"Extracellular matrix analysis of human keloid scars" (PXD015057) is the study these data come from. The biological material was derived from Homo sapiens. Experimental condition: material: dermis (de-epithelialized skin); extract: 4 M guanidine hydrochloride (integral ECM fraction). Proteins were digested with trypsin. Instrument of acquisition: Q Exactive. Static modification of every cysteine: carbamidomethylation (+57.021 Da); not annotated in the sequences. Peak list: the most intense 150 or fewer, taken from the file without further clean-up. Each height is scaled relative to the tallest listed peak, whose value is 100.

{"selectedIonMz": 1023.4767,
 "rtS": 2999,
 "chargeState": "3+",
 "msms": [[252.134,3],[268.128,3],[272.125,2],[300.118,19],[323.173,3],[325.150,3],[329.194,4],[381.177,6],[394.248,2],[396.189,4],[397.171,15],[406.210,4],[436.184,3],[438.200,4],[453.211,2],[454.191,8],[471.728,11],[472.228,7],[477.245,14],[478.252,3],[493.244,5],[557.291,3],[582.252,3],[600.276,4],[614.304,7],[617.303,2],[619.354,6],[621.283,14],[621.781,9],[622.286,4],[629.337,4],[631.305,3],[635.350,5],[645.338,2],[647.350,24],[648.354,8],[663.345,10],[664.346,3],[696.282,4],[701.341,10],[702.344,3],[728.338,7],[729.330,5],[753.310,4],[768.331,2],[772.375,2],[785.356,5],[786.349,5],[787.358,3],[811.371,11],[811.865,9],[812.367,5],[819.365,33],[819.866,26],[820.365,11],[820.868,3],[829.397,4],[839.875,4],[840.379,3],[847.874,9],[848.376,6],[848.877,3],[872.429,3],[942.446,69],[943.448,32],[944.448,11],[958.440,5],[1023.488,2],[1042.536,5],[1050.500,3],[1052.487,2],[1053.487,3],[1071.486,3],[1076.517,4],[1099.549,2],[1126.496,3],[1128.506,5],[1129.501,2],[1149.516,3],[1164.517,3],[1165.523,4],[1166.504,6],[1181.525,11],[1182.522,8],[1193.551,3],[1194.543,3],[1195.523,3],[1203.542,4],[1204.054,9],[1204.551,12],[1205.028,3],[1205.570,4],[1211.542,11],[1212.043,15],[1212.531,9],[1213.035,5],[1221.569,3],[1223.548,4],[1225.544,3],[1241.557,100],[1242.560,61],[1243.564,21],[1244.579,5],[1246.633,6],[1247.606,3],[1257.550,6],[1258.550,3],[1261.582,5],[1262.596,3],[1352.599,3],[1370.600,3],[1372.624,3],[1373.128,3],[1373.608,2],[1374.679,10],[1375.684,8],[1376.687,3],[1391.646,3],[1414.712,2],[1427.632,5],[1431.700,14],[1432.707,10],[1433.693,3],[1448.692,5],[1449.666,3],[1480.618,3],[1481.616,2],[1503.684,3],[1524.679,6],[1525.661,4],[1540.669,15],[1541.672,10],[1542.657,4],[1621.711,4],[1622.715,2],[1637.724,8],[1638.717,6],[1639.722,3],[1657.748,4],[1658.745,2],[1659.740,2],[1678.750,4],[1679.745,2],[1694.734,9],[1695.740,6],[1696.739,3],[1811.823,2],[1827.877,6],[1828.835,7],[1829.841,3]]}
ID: GLPGPPGAP[+15.9949]GPQGFQGPP[+15.9949]GEP[+15.9949]GEP[+15.9949]GASGPMGPR (prob. 65%)
Measured neutral mass: 3067.408 Da
Assigned peaks: 329.194 = y3, 557.291 = y5, 614.304 = y6, 701.341 = y7, 772.375 = y8, 829.397 = y9, 942.446 = y10, 471.728 = y10++, 1071.486 = y11, 1128.506 = y12, 1241.557 = y13, 621.283 = y13++, 1370.600 = y14, 1427.632 = y15, 1540.669 = y16, 1637.724 = y17, 819.365 = y17++, 1694.734 = y18, 847.874 = y18++, 1126.496 = y23++, 1211.542 = y25++, 1372.624 = y29++, 1449.666 = y31++, 647.350 = b8, 1042.536 = b12, 1099.549 = b13, 1246.633 = b14, 1374.679 = b15, 1431.700 = b16, 1827.877 = b20, 1053.487 = y11-H2O, 1223.548 = y13-H2O, 1352.599 = y14-H2O, 629.337 = b8-H2O, 619.354 = a8, 252.134 = internal PGP, 268.128 = internal P[+15.9949]GP, 300.118 = internal P[+15.9949]GE, 323.173 = internal PPGA, 325.150 = internal GPP[+15.9949]G, 396.189 = internal P[+15.9949]GPQ, 397.171 = internal PP[+15.9949]GE, 406.210 = internal PGPPG, 453.211 = internal P[+15.9949]GPQG, 477.245 = internal PGPPGA, 600.276 = internal P[+15.9949]GPQGF, 472.228 = y10++ isotope, 478.252 = internal PGPPGA isotope, 621.781 = y13++ isotope, 622.286 = y13++ 2nd isotope, 648.354 = b8 isotope, 702.344 = y7 isotope, 819.866 = y17++ isotope, 820.365 = y17++ 2nd isotope, 820.868 = y17++ 3rd isotope, 848.376 = y18++ isotope, 848.877 = y18++ 2nd isotope, 943.448 = y10 isotope, 944.448 = y10 2nd isotope, 1129.501 = y12 isotope, 1212.043 = y25++ isotope, 1242.560 = y13 isotope, 1243.564 = y13 2nd isotope, 1373.128 = y29++ isotope, 1375.684 = b15 isotope, 1376.687 = b15 2nd isotope, 1432.707 = b16 isotope, 1541.672 = y16 isotope, 1638.717 = y17 isotope, 1639.722 = y17 2nd isotope, 1695.740 = y18 isotope, 1696.739 = y18 2nd isotope